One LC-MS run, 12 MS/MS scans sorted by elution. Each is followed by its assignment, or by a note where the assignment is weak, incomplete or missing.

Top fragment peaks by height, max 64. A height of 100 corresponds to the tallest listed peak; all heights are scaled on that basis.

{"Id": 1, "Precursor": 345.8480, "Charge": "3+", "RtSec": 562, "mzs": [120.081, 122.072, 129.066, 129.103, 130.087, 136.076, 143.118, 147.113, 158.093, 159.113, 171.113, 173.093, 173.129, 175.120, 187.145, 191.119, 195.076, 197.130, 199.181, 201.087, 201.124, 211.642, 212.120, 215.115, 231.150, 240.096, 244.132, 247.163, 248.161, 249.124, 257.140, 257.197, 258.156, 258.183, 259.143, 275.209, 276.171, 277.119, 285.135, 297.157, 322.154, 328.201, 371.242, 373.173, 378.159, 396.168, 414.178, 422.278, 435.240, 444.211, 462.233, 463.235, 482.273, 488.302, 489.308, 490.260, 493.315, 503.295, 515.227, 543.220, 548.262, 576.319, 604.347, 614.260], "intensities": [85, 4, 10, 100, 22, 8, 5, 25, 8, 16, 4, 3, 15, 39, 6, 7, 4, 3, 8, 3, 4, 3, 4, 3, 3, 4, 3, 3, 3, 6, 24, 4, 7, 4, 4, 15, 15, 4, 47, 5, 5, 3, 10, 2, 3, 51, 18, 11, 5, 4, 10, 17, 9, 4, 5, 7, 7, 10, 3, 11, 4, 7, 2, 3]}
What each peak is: 147.11 is y1 +K, 275.21 is y2 +K, 422.28 is y3 +F, 211.64 is y3++, 493.32 is y4 +A, 247.16 is y4++, 285.14 is b2 +HF, 414.18 is b3 +E, 543.22 is b4 +E, 614.26 is b5 +A, 129.10 is y1-H2O, 130.09 is y1-NH3, 257.20 is y2-H2O, 258.18 is y2-NH3, 604.35 is y5-H2O, 396.17 is b3-H2O, 257.14 is a2, 515.23 is a4, 173.09 is int(EA-CO), 201.09 is int(EA), 249.12 is int(FE-CO), 276.17 is int(FK), 277.12 is int(FE), 120.08 is immonium F
Interpretation: HFEEAFKK - 99%

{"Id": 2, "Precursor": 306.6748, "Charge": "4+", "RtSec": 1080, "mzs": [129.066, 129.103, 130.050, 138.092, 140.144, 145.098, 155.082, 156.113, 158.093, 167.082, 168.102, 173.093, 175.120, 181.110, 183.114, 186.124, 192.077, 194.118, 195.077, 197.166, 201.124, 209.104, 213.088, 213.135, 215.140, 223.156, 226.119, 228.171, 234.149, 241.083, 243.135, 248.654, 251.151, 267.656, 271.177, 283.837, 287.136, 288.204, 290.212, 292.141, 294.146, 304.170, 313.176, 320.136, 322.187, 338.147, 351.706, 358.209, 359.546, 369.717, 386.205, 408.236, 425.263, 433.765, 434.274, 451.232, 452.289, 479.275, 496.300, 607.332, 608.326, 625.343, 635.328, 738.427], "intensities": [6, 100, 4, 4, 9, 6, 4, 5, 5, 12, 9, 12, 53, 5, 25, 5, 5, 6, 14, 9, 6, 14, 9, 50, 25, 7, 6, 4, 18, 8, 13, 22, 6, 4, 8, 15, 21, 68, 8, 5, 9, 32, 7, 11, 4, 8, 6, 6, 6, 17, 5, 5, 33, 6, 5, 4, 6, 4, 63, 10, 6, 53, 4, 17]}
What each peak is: 175.12 is y1 +R, 288.20 is y2 +I, 425.26 is y3 +H, 213.14 is y3++, 496.30 is y4 +A, 248.65 is y4++, 625.34 is y5 +E, 313.18 is y5++, 738.43 is y6 +L, 369.72 is y6++, 433.77 is y7++ +K, 158.09 is y1-NH3, 271.18 is y2-NH3, 408.24 is y3-NH3, 479.28 is y4-NH3, 607.33 is y5-H2O, 304.17 is y5-H2O++, 241.08 is b2-H2O, 181.11 is int(AH-CO), 209.10 is int(AH), 215.14 is int(LE-CO), 223.16 is int(HI-CO), 228.17 is int(VK), 243.14 is int(LE), 251.15 is int(HI), 320.14 is int(EAH-H2O), 322.19 is int(AHI), 338.15 is int(EAH), 451.23 is int(LEAH)
Interpretation: EEVKLEAHIR - 99%

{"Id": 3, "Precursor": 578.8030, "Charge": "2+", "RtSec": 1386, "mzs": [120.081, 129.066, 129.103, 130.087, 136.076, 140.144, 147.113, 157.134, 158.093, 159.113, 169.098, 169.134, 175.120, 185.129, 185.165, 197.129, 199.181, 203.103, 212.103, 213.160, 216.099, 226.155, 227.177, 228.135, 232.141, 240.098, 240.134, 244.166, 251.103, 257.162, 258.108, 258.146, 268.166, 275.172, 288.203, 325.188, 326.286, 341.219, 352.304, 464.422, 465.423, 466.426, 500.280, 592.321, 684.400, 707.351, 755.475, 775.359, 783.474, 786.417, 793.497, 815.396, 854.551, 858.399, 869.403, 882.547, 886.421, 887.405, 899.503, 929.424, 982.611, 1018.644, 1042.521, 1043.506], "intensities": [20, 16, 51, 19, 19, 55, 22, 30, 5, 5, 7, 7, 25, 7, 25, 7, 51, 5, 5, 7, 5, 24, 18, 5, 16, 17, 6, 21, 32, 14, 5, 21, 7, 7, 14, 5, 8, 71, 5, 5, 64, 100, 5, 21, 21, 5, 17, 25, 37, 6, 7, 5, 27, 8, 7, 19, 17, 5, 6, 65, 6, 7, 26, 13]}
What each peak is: 175.12 is y1 +R, 288.20 is y2 +L, 500.28 is y4 +PD, 786.42 is y7 +ASQ, 899.50 is y8 +L, 258.11 is b2 +EQ, 869.40 is b8, 158.09 is y1-NH3, 240.10 is b2-H2O
Interpretation: EQLASQPDLR - 90%

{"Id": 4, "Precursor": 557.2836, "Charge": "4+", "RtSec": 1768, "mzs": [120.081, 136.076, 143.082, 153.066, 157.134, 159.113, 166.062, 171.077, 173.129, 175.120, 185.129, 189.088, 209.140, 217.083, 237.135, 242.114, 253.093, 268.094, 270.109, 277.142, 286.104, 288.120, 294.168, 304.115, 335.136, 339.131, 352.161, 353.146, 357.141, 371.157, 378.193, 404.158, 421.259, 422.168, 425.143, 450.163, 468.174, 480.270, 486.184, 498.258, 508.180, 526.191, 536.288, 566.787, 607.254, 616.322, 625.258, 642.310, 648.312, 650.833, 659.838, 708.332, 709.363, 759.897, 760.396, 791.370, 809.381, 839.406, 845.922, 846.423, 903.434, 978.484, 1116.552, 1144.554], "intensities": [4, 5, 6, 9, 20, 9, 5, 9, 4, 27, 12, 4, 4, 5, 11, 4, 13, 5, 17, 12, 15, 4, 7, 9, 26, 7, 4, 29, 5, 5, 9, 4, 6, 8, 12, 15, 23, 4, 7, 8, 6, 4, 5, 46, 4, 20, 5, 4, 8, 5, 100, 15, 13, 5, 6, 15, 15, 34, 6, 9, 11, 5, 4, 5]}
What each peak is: 175.12 is y1 +R, 839.41 is y7, 498.26 is y8++ +R, 566.79 is y9++ +H, 378.19 is y9+++, 616.32 is y10++ +V, 659.84 is y11++ +S, 759.90 is y13++ +TV, 845.92 is y15++ +GD, 903.43 is y16++ +D, 648.31 is y17+++ +H, 185.13 is b2 +AL, 421.26 is b4 +VH, 536.29 is b5 +D, 708.33 is b7 +GD, 809.38 is b8 +T, 978.48 is y8-NH3, 650.83 is y11-H2O++, 791.37 is b8-H2O, 157.13 is a2, 189.09 is int(DT-CO), 209.14 is int(VH-CO), 217.08 is int(DT), 237.14 is int(VH), 253.09 is int(HD), 294.17 is int(HR), 352.16 is int(VHD), 425.14 is int(HDGD), 480.27 is int(SVHR), 120.08 is immonium F, 136.08 is immonium Y, 760.40 is y13++ isotope, 846.42 is y15++ isotope
Interpretation: ALVHDGDTVSVHRPGFYAER - 99%

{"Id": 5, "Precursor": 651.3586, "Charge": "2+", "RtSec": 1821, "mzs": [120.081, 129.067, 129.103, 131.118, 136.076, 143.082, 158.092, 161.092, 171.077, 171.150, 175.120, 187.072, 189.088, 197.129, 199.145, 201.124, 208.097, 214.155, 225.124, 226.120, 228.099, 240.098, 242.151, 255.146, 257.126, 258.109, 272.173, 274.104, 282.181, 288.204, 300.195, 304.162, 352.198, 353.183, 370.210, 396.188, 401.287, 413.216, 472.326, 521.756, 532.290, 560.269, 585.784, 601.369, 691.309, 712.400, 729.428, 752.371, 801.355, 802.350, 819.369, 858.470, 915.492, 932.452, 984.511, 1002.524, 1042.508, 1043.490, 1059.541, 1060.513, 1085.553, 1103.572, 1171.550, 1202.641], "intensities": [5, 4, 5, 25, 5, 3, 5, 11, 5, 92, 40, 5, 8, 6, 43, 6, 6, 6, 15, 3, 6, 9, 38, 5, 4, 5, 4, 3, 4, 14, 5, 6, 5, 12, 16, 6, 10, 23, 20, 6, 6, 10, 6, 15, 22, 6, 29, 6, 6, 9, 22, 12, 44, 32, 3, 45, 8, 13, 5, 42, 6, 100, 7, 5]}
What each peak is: 175.12 is y1 +R, 288.20 is y2 +L, 401.29 is y3 +I, 472.33 is y4 +A, 601.37 is y5 +E, 729.43 is y6 +Q, 858.47 is y7 +E, 915.49 is y8 +G, 1002.52 is y9 +S, 1103.57 is y10 +T, 1202.64 is y11 +V, 199.15 is b2 +VV, 300.20 is b3 +T, 158.09 is y1-NH3, 712.40 is y6-NH3, 984.51 is y9-H2O, 1085.55 is y10-H2O, 282.18 is b3-H2O, 171.15 is a2, 161.09 is int(TS-CO), 171.08 is int(TS-H2O), 187.07 is int(GE), 189.09 is int(TS), 201.12 is int(VT), 240.10 is int(EQ-H2O), 258.11 is int(EQ), 274.10 is int(SGE)
Interpretation: VVTSGEQEAILR - 99%

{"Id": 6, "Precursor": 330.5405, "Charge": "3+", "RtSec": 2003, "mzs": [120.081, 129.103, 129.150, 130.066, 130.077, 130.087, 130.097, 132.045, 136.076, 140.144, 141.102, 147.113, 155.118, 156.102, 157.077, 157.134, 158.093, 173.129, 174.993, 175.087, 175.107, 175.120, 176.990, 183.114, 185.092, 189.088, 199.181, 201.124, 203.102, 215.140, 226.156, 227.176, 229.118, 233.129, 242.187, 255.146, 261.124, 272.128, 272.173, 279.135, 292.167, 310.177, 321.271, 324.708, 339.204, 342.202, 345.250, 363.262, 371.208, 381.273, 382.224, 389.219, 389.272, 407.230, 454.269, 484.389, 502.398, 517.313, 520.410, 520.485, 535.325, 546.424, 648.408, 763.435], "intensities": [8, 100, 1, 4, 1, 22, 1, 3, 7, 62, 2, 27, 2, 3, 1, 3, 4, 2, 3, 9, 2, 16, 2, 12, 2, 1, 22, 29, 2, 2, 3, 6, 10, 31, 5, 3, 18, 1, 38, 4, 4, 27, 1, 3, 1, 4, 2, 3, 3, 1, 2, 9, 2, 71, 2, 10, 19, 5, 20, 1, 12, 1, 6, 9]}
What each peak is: 147.11 is y1 +K, 310.18 is y2 +Y, 407.23 is y3 +P, 535.33 is y4 +K, 648.41 is y5 +L, 324.71 is y5++, 763.44 is y6 +D, 382.22 is y6++, 227.18 is b2 +LL, 342.20 is b3 +D, 129.10 is y1-H2O, 130.09 is y1-NH3, 292.17 is y2-H2O, 389.22 is y3-H2O, 517.31 is y4-H2O, 199.18 is a2, 454.27 is int(DLKP), 136.08 is immonium Y
Interpretation: LLDLKPYK - 99%

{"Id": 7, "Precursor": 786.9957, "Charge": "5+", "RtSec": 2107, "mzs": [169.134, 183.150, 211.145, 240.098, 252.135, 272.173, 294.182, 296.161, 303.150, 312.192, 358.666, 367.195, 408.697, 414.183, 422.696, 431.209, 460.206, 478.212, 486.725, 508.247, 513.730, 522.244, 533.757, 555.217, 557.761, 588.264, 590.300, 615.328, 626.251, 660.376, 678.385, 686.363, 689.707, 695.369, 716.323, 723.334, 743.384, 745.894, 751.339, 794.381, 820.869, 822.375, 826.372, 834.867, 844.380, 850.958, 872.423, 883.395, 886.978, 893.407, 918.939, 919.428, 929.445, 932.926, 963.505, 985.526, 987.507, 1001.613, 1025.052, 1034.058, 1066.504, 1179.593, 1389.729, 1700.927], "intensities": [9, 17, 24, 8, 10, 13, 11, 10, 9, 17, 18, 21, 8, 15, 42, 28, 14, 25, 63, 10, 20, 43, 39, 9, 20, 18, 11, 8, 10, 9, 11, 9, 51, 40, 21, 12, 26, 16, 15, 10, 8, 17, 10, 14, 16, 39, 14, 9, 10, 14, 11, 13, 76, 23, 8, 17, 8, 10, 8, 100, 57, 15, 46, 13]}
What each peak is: 272.17 is y2 +PR, 615.33 is y5 +SQQ, 686.36 is y6 +A, 743.38 is y7 +G, 872.42 is y8 +E, 929.45 is y9 +G, 1066.50 is y10 +H, 533.76 is y10++, 1179.59 is y11 +L, 590.30 is y11++, 1389.73 is y13 +PL, 695.37 is y13++, 745.89 is y14++ +T, 1700.93 is y16 +PL, 850.96 is y16++, 985.53 is y19++ +PTA, 1034.06 is y20++ +P, 689.71 is y20+++, 963.51 is y29+++, 460.21 is b4, 588.26 is b5 +Q, 716.32 is b6 +Q, 358.67 is b6++, 844.38 is b7 +Q, 422.70 is b7++, 486.73 is b8++ +Q, 522.24 is b9++ +A, 557.76 is b10++ +A, 834.87 is b16++, 883.40 is b17++ +P, 932.93 is b18++ +V, 1025.05 is y20-H2O++, 826.37 is b7-H2O, 414.18 is b7-NH3++, 478.21 is b8-NH3++, 513.73 is b9-NH3++, 183.15 is int(PL-CO), 211.15 is int(PL), 294.18 is int(PVP), 296.16 is int(PPT), 312.19 is int(PLT)
Interpretation: GQHHQQQQAAGGSESHPVPPTAPLTPLLHGEGASQQPR - 99%

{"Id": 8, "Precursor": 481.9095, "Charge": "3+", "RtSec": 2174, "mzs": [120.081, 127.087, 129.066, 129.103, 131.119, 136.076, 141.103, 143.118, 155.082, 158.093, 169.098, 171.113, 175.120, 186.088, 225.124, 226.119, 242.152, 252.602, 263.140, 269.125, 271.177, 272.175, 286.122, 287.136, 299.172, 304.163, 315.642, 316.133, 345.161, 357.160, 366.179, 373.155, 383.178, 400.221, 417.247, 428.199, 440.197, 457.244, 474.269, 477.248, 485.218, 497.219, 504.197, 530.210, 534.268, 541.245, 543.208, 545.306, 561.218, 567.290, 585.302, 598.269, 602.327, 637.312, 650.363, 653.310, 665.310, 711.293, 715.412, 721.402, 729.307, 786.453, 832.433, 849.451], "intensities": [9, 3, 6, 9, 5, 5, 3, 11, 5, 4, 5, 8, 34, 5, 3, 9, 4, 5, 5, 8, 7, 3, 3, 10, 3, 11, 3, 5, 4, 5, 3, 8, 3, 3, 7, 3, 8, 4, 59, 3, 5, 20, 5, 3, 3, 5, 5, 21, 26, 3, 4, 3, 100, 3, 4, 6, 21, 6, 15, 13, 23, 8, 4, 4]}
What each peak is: 175.12 is y1 +R, 304.16 is y2 +E, 417.25 is y3 +I, 474.27 is y4 +G, 545.31 is y5 +A, 602.33 is y6 +G, 715.41 is y7 +L, 786.45 is y8 +A, 286.12 is b3 +MGP, 357.16 is b4 +A, 504.20 is b5 +M[+15.9949], 561.22 is b6 +G, 729.31 is b8 +PA, 158.09 is y1-NH3, 287.14 is y2-NH3, 400.22 is y3-NH3, 457.24 is y4-NH3, 585.30 is y6-NH3, 440.20 is b5-CH4SO, 497.22 is b6-CH4SO, 543.21 is b6-H2O, 665.31 is b8-CH4SO, 711.29 is b8-H2O, 127.09 is int(GP-CO), 129.07 is int(GA), 141.10 is int(PA-CO), 143.12 is int(LG-CO), 155.08 is int(GP), 169.10 is int(PA), 171.11 is int(LG), 186.09 is int(GAG), 226.12 is int(GPA), 242.15 is int(ALG), 299.17 is int(LGAG), 316.13 is int(PAM[+15.9949]), 373.16 is int(GPAM[+15.9949]), 541.25 is int(PAM[+15.9949]GPA)
Interpretation: MGPAM[+15.9949]GPALGAGIER - 75%; else M[+15.9949]GPAMGPALGAGIER - 20%
Same sequence; the site is what is uncertain.

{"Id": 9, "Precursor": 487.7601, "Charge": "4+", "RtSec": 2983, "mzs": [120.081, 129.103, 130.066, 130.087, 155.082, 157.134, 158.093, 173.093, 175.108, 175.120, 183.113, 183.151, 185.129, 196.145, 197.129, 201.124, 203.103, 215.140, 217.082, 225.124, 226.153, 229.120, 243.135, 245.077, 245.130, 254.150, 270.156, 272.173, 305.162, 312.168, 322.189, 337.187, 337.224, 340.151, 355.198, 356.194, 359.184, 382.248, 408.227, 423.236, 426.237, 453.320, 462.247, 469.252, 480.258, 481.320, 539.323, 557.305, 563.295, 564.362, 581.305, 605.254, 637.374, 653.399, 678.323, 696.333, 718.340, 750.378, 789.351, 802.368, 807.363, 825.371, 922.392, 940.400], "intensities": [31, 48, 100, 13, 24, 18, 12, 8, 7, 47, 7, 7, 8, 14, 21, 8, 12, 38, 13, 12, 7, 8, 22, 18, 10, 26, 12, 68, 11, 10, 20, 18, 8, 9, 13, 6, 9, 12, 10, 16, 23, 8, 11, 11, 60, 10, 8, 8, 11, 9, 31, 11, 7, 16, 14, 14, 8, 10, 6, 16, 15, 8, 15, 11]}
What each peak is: 175.12 is y1 +R, 322.19 is y2 +F, 423.24 is y3 +T, 480.26 is y4 +G, 581.31 is y5 +T, 696.33 is y6 +D, 825.37 is y7 +E, 940.40 is y8 +D, 382.25 is b4, 481.32 is b5 +V, 653.40 is b7 +TA, 158.09 is y1-NH3, 305.16 is y2-NH3, 462.25 is y4-H2O, 563.30 is y5-H2O, 678.32 is y6-H2O, 807.36 is y7-H2O, 922.39 is y8-H2O, 183.11 is b4-NH3++, 453.32 is a5, 254.15 is int(VPG), 355.20 is int(PGVT), 426.24 is int(PGVTA), 539.32 is int(PGVTAI), 120.08 is immonium F
Interpretation: KVPGVTAIELDEDTGTFR - 99%

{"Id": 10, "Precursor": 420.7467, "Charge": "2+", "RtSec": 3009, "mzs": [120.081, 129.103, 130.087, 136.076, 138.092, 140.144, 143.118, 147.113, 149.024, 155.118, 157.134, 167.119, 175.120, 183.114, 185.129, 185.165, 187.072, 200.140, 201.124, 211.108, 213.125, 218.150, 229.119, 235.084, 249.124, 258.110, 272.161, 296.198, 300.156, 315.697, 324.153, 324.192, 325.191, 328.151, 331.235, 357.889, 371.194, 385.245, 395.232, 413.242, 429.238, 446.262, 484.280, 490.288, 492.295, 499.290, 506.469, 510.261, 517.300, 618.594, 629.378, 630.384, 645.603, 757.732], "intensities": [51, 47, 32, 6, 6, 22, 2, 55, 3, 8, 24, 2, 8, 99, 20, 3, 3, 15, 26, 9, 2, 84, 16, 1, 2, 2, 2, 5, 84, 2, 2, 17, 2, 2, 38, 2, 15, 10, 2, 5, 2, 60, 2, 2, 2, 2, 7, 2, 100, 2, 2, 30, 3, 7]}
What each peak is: 147.11 is y1 +K, 218.15 is y2 +A, 331.24 is y3 +I, 446.26 is y4 +D, 517.30 is y5 +A, 630.38 is y6 +L, 315.70 is y6++, 211.11 is b2 +[-17.0265]-QV, 324.19 is b3 +L, 395.23 is b4 +A, 510.26 is b5 +D, 129.10 is y1-H2O, 130.09 is y1-NH3, 200.14 is y2-H2O, 201.12 is y2-NH3, 429.24 is y4-NH3, 499.29 is y5-H2O, 183.11 is a2, 296.20 is a3, 157.13 is int(LA-CO), 185.13 is int(LA), 187.07 is int(AD), 229.12 is int(DI), 300.16 is int(LAD), 371.19 is int(ADIA), 413.24 is int(LADI)
Interpretation: [-17.0265]-QVLADIAK - 99%

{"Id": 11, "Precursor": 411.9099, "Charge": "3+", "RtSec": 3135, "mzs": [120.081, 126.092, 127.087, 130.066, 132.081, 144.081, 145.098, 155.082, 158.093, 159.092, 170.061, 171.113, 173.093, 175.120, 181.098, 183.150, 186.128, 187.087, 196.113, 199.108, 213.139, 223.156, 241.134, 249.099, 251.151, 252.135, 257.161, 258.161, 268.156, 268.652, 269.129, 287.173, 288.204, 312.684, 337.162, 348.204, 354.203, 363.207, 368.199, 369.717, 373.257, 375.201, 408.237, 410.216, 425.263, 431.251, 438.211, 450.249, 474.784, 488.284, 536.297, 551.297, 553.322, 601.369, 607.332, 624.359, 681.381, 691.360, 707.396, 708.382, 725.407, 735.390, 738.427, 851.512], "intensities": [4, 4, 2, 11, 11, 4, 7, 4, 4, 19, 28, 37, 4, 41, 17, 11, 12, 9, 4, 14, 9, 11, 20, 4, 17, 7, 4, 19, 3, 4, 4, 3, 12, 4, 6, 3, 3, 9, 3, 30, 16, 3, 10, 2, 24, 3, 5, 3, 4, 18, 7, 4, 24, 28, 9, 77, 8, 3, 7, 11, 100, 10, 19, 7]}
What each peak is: 175.12 is y1 +R, 373.26 is y3 +VV, 488.28 is y4 +D, 601.37 is y5 +L, 738.43 is y6 +H, 369.72 is y6++, 851.51 is y7 +L, 474.78 is y8++ +P, 158.09 is y1-NH3, 257.16 is y2-NH3, 258.16 is a2, 348.20 is int(PLH), 159.09 is immonium W
Interpretation: WVPLHLDVVR - 99%

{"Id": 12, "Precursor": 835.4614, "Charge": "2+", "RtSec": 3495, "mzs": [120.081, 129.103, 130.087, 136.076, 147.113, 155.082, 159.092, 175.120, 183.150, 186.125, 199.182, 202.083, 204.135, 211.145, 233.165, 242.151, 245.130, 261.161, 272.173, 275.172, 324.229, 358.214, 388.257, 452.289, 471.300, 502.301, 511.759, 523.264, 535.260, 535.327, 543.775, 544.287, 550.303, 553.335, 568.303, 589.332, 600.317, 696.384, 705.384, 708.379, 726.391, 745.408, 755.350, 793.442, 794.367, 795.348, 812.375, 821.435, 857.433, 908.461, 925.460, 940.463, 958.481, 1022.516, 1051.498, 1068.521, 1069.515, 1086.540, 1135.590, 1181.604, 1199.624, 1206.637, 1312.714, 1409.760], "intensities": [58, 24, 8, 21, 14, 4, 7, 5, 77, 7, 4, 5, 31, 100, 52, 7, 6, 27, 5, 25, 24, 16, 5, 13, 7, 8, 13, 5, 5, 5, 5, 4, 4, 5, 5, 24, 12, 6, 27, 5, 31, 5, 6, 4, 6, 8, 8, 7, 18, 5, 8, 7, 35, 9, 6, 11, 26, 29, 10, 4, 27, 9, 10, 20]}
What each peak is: 147.11 is y1 +K, 204.14 is y2 +G, 275.17 is y3 +A, 388.26 is y4 +L, 502.30 is y5 +N, 589.33 is y6 +S, 726.39 is y7 +H, 857.43 is y8 +M, 958.48 is y9 +T, 1086.54 is y10 +Q, 543.78 is y10++, 1199.62 is y11 +I, 600.32 is y11++, 1312.71 is y12 +L, 1409.76 is y13 +P, 705.38 is y13++, 261.16 is b2 +LF, 358.21 is b3 +P, 471.30 is b4 +L, 129.10 is y1-H2O, 130.09 is y1-NH3, 186.13 is y2-H2O, 708.38 is y7-H2O, 940.46 is y9-H2O, 1068.52 is y10-H2O, 1069.52 is y10-NH3, 535.26 is y10-NH3++, 1181.60 is y11-H2O, 696.38 is y13-H2O++, 233.17 is a2, 183.15 is int(PL-CO), 202.08 is int(SN), 211.15 is int(PL), 242.15 is int(IQ), 245.13 is int(FP), 324.23 is int(PLI), 452.29 is int(PLIQ), 553.34 is int(PLIQT), 120.08 is immonium F
Interpretation: LFPLIQTMHSNLAGK - 99%

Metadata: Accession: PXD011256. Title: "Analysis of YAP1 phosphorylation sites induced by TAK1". The material is from Homo sapiens. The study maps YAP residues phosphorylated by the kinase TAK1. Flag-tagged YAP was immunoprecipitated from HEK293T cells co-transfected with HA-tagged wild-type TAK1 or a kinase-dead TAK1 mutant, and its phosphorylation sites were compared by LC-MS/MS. Sample details: strain: HEK293T; material: cells; genotype: Flag-YAP with HA-TAK1 overexpression; extract: anti-Flag immunoprecipitate (YAP). The proteins underwent trypsin digestion. Spectra were recorded on LTQ Orbitrap Elite using HCD fragmentation.